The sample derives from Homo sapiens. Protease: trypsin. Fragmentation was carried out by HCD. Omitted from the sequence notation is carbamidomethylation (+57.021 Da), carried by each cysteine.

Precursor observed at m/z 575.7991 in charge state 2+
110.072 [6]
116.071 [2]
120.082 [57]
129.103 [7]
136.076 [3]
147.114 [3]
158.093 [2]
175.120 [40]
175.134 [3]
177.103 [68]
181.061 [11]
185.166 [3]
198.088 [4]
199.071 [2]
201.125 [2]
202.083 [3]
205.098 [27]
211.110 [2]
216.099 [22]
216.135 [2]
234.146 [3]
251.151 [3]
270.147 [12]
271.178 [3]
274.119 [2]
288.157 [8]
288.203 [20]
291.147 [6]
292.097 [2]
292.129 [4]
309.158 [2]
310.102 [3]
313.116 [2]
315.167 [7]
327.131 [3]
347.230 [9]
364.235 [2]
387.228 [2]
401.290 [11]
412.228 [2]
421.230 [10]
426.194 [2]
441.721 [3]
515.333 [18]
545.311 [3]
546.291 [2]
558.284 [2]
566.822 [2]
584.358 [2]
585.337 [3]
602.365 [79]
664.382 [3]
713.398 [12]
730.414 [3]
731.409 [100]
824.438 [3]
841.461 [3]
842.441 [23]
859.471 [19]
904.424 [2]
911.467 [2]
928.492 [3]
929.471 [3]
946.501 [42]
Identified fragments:
175.12,y1 +R
288.20,y2 +I
401.29,y3 +L
515.33,y4 +N
602.37,y5 +S
731.41,y6 +Q[Deamidated]
859.47,y7 +Q
946.50,y8 +S
205.10,b2 +GF
292.13,b3 +S
158.09,y1-17
271.18,y2-17
584.36,y5-18
585.34,y5-17
713.40,y6-18
841.46,y7-18
842.44,y7-17
421.23,y7-18(2+)
928.49,y8-18
929.47,y8-17
274.12,b3-18
177.10,a2
198.09,int. SQ-18
202.08,int. SN
216.10,int. SQ
315.17,int. SNL
120.08,immonium F
Peptide candidates:
* GFSQQ[Deamidated]SNLIR 99%
PTMs: deamidation on Q5
Mass error: +5.0 ppm
Explained intensity: 82%
Species: Homo sapiens
Order taken from the database: G1-F2